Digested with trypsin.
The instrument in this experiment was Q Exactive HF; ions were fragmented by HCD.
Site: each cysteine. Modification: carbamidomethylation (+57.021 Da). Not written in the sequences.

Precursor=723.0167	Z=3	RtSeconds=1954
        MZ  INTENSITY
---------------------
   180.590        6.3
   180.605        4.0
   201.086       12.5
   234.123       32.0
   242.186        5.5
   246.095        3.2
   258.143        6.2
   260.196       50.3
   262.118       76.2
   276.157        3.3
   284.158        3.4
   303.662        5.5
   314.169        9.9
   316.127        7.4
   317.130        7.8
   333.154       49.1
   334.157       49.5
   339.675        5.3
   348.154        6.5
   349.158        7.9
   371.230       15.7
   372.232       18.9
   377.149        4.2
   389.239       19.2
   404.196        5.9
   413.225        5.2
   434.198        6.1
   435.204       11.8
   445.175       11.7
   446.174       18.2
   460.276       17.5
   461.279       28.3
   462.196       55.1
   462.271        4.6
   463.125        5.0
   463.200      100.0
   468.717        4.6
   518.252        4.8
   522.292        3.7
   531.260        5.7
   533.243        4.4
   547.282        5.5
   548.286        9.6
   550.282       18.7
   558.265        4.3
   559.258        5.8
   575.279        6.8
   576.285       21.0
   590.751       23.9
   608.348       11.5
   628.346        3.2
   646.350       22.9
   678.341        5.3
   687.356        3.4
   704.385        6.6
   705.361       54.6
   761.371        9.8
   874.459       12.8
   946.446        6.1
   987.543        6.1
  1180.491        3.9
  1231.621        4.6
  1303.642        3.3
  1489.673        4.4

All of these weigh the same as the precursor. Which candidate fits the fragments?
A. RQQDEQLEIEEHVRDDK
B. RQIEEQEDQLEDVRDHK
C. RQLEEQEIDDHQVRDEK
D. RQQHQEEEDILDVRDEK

Answer: D, RQQHQEEEDILDVRDEK. Tally of matched b and y ions: 1 for A, 0 for B, 4 for C and 17 for D.

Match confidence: very high, 99%
Explained peaks: 276.157 -> y2, 547.282 -> y4, 646.350 -> y5, 761.371 -> y6, 874.459 -> y7, 987.543 -> y8, 1231.621 -> y10, 413.225 -> b3, 550.282 -> b4, 678.341 -> b5, 339.675 -> b5++, 404.196 -> b6++, 468.717 -> b7++, 533.243 -> b8++, 1180.491 -> b9, 590.751 -> b9++, 946.446 -> b15++, 258.143 -> y2-H2O, 628.346 -> y5-H2O, 522.292 -> a4